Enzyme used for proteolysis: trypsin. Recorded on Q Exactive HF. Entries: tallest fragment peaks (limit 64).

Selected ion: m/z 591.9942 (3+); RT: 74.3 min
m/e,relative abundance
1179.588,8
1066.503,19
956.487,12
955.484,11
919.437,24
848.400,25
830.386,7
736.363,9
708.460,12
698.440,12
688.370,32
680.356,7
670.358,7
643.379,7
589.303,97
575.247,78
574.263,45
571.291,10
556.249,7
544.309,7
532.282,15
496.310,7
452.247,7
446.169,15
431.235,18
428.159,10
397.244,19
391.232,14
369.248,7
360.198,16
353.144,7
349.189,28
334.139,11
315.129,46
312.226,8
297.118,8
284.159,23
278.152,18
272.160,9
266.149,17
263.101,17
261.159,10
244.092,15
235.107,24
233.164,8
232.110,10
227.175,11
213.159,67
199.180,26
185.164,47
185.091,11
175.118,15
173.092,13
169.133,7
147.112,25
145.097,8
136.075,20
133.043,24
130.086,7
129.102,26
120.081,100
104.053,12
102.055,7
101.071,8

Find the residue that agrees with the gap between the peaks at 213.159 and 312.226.
It works out to 99.067, which fits valine (V) (residue mass 99.068).

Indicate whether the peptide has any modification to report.
Yes, this peptide carries carbamidomethylation on C10.

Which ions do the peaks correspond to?
175.12 = y1 +R, 360.20 = y3 +GQ, 431.24 = y4 +A, 532.28 = y5 +T, 589.30 = y6 +G, 688.37 = y7 +V, 848.40 = y8 +C[Carbamidomethyl], 919.44 = y9 +A, 1066.50 = y10 +F, 1179.59 = y11 +L, 213.16 = b2 +LV, 312.23 = b3 +V, 496.31 = b5 +PS, 708.46 = b7 +VL, 571.29 = y6-H2O, 670.36 = y7-H2O, 830.39 = y8-H2O, 185.16 = a2, 145.10 = int(TA-CO), 173.09 = int(TA), 185.09 = int(PS), 233.16 = int(LF-CO), 261.16 = int(LF), 266.15 = int(VPS-H2O), 284.16 = int(VPS), 397.24 = int(PSVL), 544.31 = int(PSVLF), 101.07 = imm Q, 120.08 = imm F, 133.04 = imm C(cam)

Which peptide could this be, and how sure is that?
LVVPSVLFAC[Carbamidomethyl]VGTAGQR
How sure: 0.99

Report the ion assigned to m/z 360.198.
At m/z 360.198 the ion is y3, which denotes the last 3 residues (GQR), charge 1+.

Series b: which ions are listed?
b2, b3, b5 and b7.

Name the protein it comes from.
aldehyde dehydrogenase (NAD(+)) (LOC116299278, A0A6P8I715, Actinia tenebrosa), residues 316 to 332.